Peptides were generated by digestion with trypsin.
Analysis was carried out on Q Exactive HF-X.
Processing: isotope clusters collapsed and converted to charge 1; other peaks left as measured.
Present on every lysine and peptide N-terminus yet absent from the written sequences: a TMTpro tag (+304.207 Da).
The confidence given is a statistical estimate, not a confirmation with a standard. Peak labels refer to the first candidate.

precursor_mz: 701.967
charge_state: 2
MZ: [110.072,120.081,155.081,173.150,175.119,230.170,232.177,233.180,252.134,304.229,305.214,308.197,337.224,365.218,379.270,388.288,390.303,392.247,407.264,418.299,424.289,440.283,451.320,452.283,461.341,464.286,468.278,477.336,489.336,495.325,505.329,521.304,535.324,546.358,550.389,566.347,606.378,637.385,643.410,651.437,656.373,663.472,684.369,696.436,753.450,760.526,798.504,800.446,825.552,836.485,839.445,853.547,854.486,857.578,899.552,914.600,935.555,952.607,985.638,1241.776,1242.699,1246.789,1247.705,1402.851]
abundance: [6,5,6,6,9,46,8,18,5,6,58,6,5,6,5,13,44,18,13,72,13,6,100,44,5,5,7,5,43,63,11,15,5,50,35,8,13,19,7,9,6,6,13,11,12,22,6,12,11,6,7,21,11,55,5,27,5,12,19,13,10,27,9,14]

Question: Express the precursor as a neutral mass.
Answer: From (m/z − 1.00728) × 2 we get 1401.919 Da.

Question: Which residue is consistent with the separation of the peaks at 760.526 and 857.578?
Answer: Spacing 97.052 -> proline (P), residue mass 97.053.

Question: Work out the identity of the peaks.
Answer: 451.320 (y1), 550.389 (y2), 663.472 (y3), 760.526 (y4), 857.578 (y5), 914.600 (y6), 985.638 (y7), 418.299 (b1), 489.336 (b2), 546.358 (b3), 643.410 (b4), 853.547 (b6), 952.607 (b7), 390.303 (a1), 461.341 (a2), 825.552 (a6), 155.081 (GP internal), 252.134 (GPP internal), 308.197 (PPL internal), 365.218 (GPPL internal), 407.264 (PPLV internal), 305.214 (tag ion)

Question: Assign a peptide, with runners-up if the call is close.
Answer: LAGPPLVK 99%